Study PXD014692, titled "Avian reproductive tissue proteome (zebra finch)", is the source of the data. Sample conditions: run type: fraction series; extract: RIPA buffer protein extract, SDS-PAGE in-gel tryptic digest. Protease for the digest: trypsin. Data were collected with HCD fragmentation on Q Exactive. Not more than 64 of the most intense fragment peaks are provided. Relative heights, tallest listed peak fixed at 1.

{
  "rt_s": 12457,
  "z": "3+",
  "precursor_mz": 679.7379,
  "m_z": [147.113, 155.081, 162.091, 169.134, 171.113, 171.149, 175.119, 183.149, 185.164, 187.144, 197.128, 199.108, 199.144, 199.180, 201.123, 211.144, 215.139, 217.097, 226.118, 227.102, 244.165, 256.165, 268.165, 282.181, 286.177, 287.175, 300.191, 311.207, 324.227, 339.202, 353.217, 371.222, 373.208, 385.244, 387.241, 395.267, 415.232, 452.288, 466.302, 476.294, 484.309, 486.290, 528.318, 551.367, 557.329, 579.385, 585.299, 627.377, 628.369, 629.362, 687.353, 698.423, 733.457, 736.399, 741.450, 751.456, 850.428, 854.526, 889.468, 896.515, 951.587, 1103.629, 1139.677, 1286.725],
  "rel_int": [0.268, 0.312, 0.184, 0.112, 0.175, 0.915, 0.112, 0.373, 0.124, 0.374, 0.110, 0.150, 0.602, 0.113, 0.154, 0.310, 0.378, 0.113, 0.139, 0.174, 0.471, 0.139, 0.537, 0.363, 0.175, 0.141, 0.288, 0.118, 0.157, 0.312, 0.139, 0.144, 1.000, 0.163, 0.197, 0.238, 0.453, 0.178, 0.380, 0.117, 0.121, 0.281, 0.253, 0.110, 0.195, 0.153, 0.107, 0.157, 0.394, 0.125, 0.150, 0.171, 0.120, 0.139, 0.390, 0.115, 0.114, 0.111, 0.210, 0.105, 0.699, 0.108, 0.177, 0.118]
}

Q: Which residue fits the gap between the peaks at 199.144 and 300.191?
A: Observed 101.047, residue mass 101.048, matched to threonine (T).

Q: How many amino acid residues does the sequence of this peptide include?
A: Peptide length = 20 residues.

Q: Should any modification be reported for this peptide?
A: No, none.

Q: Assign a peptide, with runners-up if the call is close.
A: VVTIAPGLFSTPLLAALPEK
Confidence: firm, 99%

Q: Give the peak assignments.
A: y3 373.208, a2 171.149, y9 951.587, b2 199.144, int. PGL 268.165, int. PGLF 415.232, y6 628.369, y7 741.450, b5-H2O 466.302, int. TI 215.139, int. TI-CO 187.144, int. PL-CO 183.149, b3-H2O 282.181, int. IAPG 339.202, int. PG 155.081, int. PL 211.144, b3 300.191, y4 486.290, y1 147.113, b4-H2O 395.267, y5 557.329, y11 1139.677, int. TIA 286.177, int. GL 171.113, int. PE 227.102, int. VTIA 385.244, int. PLL 324.227, int. VT 201.123, int. PLLAAL 579.385, int. TP 199.108, y7 2+ 371.222, int. APG 226.118, int. LAA 256.165, int. AALP 353.217, b5 484.309, b8-H2O 733.457, y12 1286.725, y9 2+ 476.294, y8 854.526, int. TI-H2O 197.128

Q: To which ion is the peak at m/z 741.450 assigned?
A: The peak at m/z 741.450 is the ion y7, which here means the last 7 residues (LAALPEK), charge 1+.